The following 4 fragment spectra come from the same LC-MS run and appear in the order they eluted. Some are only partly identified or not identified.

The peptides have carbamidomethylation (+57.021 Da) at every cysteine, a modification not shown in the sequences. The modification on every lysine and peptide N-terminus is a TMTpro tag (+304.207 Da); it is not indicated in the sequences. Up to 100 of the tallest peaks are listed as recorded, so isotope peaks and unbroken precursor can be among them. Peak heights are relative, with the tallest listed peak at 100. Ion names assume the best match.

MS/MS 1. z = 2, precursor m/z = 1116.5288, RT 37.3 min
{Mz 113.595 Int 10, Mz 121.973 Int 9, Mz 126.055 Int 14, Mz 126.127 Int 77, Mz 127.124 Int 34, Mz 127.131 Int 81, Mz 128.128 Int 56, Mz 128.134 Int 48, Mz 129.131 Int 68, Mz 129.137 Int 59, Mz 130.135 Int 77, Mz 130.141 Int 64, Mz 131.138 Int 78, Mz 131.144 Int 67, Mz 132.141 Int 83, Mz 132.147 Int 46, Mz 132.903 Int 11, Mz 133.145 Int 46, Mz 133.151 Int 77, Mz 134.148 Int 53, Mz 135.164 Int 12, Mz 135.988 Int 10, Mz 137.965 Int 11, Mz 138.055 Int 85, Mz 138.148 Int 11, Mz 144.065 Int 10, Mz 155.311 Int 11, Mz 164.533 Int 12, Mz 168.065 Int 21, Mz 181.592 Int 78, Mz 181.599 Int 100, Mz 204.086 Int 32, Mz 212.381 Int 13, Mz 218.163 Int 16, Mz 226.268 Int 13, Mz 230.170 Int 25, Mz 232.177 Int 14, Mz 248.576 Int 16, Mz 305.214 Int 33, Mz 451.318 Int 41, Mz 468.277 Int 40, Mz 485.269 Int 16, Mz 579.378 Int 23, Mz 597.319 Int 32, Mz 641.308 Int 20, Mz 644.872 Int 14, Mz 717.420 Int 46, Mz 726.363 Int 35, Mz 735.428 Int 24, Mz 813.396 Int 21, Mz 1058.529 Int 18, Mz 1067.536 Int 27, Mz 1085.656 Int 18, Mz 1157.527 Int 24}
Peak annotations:
y1 +K: 451.318
y2 +Q: 579.378
b1 +Y: 468.277
b2 +E: 597.319
b3 +E: 726.363
b4 +S: 813.396
b7 +QSE: 1157.527
y4-98: 735.428
prec-98^2: 1067.536
cleaved tag: 305.214
reporter: 126.127
reporter: 127.124
reporter: 127.131
reporter: 128.128
reporter: 128.134
reporter: 129.131
reporter: 129.137
reporter: 130.135
reporter: 130.141
reporter: 131.138
reporter: 131.144
reporter: 132.141
reporter: 132.147
reporter: 133.145
reporter: 133.151
reporter: 134.148
reporter: 135.164
Peptide matches:
#1 YEESQSELESS[+79.9663]QK | low
#2 YEESQSELES[+79.9663]SQK | low

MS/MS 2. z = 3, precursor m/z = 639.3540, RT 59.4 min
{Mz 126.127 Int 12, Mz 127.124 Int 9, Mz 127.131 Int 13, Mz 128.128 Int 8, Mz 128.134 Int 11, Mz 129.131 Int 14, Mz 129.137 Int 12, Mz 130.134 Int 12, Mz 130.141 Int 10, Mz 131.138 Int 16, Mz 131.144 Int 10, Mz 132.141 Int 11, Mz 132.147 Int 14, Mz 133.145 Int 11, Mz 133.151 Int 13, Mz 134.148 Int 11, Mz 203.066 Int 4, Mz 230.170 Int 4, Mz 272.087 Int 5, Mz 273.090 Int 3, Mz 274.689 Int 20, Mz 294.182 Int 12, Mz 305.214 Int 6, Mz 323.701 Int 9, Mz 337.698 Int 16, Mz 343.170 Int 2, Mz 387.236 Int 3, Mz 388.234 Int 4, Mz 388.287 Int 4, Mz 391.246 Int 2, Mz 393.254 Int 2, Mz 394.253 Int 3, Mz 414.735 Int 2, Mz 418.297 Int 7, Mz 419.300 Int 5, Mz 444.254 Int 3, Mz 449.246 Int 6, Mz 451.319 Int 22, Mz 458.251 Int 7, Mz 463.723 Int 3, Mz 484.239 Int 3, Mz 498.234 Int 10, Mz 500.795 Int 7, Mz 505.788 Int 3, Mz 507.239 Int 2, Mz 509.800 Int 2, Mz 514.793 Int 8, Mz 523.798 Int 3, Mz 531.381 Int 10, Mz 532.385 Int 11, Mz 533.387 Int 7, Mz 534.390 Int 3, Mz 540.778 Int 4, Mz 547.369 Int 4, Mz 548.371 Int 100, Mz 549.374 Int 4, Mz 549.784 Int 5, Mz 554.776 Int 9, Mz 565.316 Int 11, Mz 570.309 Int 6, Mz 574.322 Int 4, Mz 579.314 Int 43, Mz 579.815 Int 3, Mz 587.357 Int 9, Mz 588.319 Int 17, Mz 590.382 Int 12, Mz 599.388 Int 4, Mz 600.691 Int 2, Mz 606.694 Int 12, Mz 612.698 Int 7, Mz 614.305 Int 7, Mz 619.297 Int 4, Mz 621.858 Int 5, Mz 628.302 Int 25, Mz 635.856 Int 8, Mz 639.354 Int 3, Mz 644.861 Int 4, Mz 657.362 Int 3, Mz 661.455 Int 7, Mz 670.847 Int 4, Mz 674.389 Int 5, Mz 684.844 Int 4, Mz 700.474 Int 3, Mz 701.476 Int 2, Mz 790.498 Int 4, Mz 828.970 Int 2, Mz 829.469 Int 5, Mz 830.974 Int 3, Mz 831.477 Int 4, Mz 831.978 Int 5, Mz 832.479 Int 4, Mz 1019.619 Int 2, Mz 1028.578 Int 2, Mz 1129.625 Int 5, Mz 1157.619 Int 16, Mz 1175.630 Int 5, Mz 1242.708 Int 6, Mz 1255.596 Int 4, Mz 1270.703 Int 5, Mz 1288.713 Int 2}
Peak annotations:
y1 +K: 451.319
y2 +P: 548.371
y2^2: 274.689
y3 +I: 661.455
y4 +E: 790.498
b3^2 +RGS[+79.9663]: 343.170
b6^2 +SPG: 463.723
b7^2 +S: 507.239
b9 +LE: 1255.596
b9^2: 628.302
b10^2 +I: 684.844
y4-17^2: 387.236
b3-98: 587.357
b3-98^2: 294.182
b4-98: 674.389
b4-98^2: 337.698
b6-98^2: 414.735
b7-98^2: 458.251
b7-18^2: 498.234
b8-98: 1028.578
b8-98^2: 514.793
b8-18^2: 554.776
b9-98: 1157.619
b9-98^2: 579.314
b9-18^2: 619.297
b10-98: 1270.703
b10-98^2: 635.856
prec-98^3: 606.694
prec^3: 639.354
internal PGSLE: 484.239
cleaved tag: 305.214
reporter: 126.127
reporter: 127.124
reporter: 127.131
reporter: 128.128
reporter: 128.134
reporter: 129.131
reporter: 129.137
reporter: 130.134
reporter: 130.141
reporter: 131.138
reporter: 131.144
reporter: 132.141
reporter: 132.147
reporter: 133.145
reporter: 133.151
reporter: 134.148
y2 iso1: 549.374
b9-98^2 iso1: 579.815
Peptide matches:
#1 RGS[+79.9663]SPGSLEIPK | high
Chemical formula: C68[13C]14H141N18[15N]4O27P
Matched intensity: 69%
Bonds covered: 7 of 11

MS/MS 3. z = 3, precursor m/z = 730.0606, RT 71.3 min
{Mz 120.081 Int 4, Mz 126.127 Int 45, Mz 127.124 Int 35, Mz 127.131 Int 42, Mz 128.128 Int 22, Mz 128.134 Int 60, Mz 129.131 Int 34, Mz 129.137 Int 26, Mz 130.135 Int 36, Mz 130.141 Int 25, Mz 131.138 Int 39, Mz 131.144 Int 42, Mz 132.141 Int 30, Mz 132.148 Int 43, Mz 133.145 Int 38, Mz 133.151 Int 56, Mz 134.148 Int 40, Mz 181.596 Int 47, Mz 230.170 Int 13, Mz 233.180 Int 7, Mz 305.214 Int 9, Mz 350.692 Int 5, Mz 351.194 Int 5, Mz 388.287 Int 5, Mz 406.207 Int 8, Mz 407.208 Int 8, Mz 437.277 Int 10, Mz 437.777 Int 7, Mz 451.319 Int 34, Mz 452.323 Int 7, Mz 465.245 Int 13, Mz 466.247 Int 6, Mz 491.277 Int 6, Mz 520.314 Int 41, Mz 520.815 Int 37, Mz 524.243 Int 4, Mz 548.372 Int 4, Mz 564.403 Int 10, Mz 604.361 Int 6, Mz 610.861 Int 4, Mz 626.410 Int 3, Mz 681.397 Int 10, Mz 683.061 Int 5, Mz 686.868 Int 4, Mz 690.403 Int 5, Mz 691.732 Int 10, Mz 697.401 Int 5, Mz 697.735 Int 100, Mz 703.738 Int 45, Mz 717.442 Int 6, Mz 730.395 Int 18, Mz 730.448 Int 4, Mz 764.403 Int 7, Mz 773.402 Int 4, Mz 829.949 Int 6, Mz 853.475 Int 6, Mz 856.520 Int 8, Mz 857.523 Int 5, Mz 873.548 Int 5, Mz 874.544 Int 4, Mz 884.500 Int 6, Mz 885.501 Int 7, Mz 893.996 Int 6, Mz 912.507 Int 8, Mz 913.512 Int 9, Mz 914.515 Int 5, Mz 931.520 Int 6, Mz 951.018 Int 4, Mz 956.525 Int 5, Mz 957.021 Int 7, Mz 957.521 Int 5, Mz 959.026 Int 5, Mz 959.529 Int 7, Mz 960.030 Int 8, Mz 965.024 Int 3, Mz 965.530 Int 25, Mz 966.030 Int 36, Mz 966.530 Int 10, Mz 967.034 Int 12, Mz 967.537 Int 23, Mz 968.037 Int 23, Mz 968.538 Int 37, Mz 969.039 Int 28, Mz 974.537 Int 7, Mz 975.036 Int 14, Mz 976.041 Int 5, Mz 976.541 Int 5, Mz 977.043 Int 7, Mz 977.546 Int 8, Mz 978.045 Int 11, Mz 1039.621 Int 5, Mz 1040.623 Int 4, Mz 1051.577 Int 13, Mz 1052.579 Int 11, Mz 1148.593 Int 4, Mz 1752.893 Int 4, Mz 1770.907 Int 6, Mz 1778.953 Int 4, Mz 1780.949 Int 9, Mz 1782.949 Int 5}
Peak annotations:
y1 +K: 451.319
y2 +I: 564.403
y4 +CE: 853.475
y6 +PT: 1051.577
b2 +GE: 491.277
b3 +L: 604.361
b4 +L: 717.442
b5 +R: 873.548
b5^2: 437.277
b5-17: 856.520
b7-98: 1039.621
b7-98^2: 520.314
prec-98^3: 697.401
cleaved tag: 305.214
reporter: 126.127
reporter: 127.124
reporter: 127.131
reporter: 128.128
reporter: 128.134
reporter: 129.131
reporter: 129.137
reporter: 130.135
reporter: 130.141
reporter: 131.138
reporter: 131.144
reporter: 132.141
reporter: 132.148
reporter: 133.145
reporter: 133.151
reporter: 134.148
b5^2 iso1: 437.777
y1 iso1: 452.323
b7-98^2 iso1: 520.815
b5-17 iso1: 857.523
b5 iso1: 874.544
b7-98 iso1: 1040.623
y6 iso1: 1052.579
Peptide matches:
#1 GELLRPS[+79.9663]PTCEIK | very high
Chemical formula: C80[13C]14H161N20[15N]4O30PS
Matched intensity: 54%
Bonds covered: 8 of 12

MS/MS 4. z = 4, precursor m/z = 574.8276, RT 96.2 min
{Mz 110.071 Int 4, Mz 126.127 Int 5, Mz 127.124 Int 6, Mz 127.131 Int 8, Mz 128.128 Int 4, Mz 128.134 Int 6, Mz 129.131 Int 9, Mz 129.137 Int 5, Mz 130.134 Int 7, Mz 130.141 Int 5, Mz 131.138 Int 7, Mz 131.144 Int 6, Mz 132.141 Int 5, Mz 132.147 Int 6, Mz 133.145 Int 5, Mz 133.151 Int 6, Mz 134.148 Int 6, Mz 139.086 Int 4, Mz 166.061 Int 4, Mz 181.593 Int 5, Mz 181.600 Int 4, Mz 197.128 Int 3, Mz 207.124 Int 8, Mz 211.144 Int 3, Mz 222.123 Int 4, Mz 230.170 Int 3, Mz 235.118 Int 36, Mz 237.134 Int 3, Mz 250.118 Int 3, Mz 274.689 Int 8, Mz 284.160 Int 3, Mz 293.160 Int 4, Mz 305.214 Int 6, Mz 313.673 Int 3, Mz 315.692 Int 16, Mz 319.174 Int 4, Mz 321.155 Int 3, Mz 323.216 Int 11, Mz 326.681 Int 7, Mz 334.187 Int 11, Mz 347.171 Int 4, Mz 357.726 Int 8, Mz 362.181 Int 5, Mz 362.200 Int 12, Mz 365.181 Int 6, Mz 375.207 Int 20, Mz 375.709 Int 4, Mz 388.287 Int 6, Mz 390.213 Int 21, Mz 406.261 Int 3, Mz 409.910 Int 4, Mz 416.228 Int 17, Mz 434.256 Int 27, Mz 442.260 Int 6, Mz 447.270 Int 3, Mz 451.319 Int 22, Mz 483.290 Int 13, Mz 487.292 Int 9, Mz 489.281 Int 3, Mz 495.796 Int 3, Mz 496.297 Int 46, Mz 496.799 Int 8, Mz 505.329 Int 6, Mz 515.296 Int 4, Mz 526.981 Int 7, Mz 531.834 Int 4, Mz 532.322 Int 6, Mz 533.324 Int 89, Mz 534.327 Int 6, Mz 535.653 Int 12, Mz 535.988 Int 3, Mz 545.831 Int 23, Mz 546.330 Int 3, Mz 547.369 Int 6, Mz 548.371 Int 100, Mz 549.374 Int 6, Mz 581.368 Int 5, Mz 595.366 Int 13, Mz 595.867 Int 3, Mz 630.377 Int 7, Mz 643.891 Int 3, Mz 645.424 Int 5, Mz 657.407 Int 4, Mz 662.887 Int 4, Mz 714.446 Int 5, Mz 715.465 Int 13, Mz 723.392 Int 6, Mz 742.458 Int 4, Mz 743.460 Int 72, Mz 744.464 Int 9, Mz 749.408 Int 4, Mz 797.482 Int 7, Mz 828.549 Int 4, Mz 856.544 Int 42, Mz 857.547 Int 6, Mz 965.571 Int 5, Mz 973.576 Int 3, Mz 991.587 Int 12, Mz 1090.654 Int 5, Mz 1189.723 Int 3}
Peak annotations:
y1 +K: 451.319
y2 +P: 548.371
y2^2: 274.689
y3 +P: 645.424
y3^2: 323.216
b1 +E: 434.256
b2 +V: 533.324
b3 +P: 630.377
b4 +L: 743.460
b5 +L: 856.544
b7 +PH: 1090.654
b7^2: 545.831
b8 +V: 1189.723
b8^2: 595.366
b9^2 +P: 643.891
y4-98: 714.446
y4-98^2: 357.726
a1: 406.261
a2: 505.329
a4: 715.465
a5: 828.549
internal VP: 197.128
internal PH-28: 207.124
internal PL: 211.144
internal PH: 235.118
internal HV: 237.134
internal PHV: 334.187
internal LPHV: 447.270
internal PLLPHV: 657.407
immonium H: 110.071
cleaved tag: 305.214
reporter: 126.127
reporter: 127.124
reporter: 127.131
reporter: 128.128
reporter: 128.134
reporter: 129.131
reporter: 129.137
reporter: 130.134
reporter: 130.141
reporter: 131.138
reporter: 131.144
reporter: 132.141
reporter: 132.147
reporter: 133.145
reporter: 133.151
reporter: 134.148
b2 iso1: 534.327
b7^2 iso1: 546.330
y2 iso1: 549.374
b8^2 iso1: 595.867
b4 iso1: 744.464
b5 iso1: 857.547
Peptide matches:
#1 EVPLLPHVPPTS[+79.9663]PPK | very high
Chemical formula: C92[13C]14H173N20[15N]4O29P
Matched intensity: 66%
Bonds covered: 11 of 14

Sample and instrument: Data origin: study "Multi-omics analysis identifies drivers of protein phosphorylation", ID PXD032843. The sample material stems from Mus musculus. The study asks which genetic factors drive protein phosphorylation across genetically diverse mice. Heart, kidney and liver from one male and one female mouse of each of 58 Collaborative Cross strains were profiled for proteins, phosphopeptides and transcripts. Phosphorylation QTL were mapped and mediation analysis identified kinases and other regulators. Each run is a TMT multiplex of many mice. Sample details: strain: Collaborative Cross strains (mixed in multiplex); material: heart; treatment: fasted 6 hours; extract: Fe-NTA phosphopeptide enrichment; multiplexed samples: male and female mice of 58 Collaborative Cross strains plus pooled reference. Digestion: trypsin. Frag. method: HCD.